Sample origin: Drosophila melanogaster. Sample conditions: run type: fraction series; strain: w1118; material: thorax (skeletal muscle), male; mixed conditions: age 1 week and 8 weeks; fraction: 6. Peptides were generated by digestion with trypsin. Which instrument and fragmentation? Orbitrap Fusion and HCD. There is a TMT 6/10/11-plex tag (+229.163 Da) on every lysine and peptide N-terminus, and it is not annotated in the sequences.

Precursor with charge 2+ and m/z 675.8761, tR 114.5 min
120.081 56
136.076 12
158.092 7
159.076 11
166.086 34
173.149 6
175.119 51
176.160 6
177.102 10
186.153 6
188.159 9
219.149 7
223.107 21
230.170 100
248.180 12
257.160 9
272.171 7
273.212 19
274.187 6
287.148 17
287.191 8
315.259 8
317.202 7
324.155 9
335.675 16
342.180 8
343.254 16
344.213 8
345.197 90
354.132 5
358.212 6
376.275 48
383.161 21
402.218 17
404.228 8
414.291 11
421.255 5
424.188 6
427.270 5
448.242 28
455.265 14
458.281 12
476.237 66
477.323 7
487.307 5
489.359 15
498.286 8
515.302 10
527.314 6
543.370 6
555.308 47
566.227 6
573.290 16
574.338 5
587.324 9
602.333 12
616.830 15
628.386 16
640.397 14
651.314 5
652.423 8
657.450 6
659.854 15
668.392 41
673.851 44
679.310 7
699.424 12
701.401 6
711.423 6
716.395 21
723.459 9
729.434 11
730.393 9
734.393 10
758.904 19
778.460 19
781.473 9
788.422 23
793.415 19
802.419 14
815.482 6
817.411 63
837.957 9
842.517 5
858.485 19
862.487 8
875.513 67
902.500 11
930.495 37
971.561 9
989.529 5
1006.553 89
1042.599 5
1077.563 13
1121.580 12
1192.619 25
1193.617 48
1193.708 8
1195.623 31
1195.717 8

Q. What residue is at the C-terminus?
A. R (arginine).

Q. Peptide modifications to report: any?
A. No reportable modification.

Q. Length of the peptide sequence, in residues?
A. It has 9 residues.

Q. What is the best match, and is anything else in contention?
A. DMPPFLFVR (99%)

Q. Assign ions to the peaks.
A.
120.081	imm. F
158.092	y1-NH3
175.119	y1
230.170	cleaved tag
257.160	y2-NH3
274.187	y2
317.202	a1
342.180	internal-PPF
345.197	b1
358.212	internal-PFL
404.228	y3-NH3
421.255	y3
448.242	a2
455.265	internal-PPFL
476.237	b2
573.290	b3
602.333	internal-PPFLF
701.401	internal-PPFLFV
778.460	y6
817.411	b5
858.485	y7-NH3
875.513	y7
902.500	a6
930.495	b6
989.529	y8-NH3
1006.553	y8
1077.563	b7

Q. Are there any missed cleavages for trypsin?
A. No.

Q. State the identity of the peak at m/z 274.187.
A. Ion y2 is the peak at m/z 274.187: the last 2 residues (VR), charge 1+.

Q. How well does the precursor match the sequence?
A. Theoretical m/z = 675.8757, thus error = +0.6 ppm.